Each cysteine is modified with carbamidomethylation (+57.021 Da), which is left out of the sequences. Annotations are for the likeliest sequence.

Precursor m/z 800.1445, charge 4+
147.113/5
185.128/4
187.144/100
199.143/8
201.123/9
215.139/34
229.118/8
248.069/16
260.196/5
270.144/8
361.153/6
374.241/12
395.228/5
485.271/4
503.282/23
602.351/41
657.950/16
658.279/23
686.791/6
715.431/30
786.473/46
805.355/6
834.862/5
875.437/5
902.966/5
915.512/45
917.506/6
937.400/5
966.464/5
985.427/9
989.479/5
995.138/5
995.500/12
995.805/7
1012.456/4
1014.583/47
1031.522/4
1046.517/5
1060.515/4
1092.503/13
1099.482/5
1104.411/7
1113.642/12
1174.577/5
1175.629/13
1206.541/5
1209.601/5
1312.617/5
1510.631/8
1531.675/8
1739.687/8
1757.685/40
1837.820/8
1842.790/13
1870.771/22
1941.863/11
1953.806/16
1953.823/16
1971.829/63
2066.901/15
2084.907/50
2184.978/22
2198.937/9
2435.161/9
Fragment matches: y1+ 147.113; internal AI 185.128; a2+ 187.144; internal VV 199.143; internal LS 201.123; b2+ 215.139; internal DL 229.118; internal SC 248.069; y2+ 260.196; internal LSC 361.153; y3+ 374.241; y4-H2O+ 485.271; y4+ 503.282; y5+ 602.351; y6+ 715.431; y7+ 786.473; b16++ 834.862; y8+ 915.512; y28+++ 995.138; y9+ 1014.583; b21++ 1092.503; b10+ 1104.411; y10+ 1113.642; y22++ 1174.577; b23++ 1206.541; y23-NH3++ 1209.601; b15+ 1531.675; b19-H2O+ 1953.823; b19+ 1971.829; b20-H2O+ 2066.901; b20+ 2084.907; y23+ 2435.161
Peptide: TLSCLSTSTDAASVVHSTDLVVEAIVENLK, carrying a calcium ion in place of two protons (+37.947 Da) at an undetermined site [very likely]
Measured neutral mass: 3196.549 Da

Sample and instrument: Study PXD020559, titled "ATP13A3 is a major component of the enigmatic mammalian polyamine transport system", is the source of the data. Sample species: Cricetulus griseus. The study asks why mutant Chinese hamster ovary cells (CHO-MG) take up less polyamine and resist the polyamine synthesis inhibitor MGBG. Label-free membrane proteomics compared four biological replicates each of wild-type CHO and CHO-MG cells, alongside genome sequencing and knockdown or complementation of ATP13A3. Membrane fractions solubilised with amphipol A8-35, reduced with DTT, alkylated with iodoacetamide, trypsin digested; label-free nano LC-MS/MS (uPAC column, Ultimate 3000) on a Q Exactive HF, HCD fragmentation, processed with MaxQuant. Sample details: strain: CHO cells; material: cells; extract: membrane fraction. Protein digestion was performed with trypsin. Tandem mass spectra were obtained on Q Exactive HF. Processing: isotope clusters collapsed and converted to charge 1; other peaks left as measured.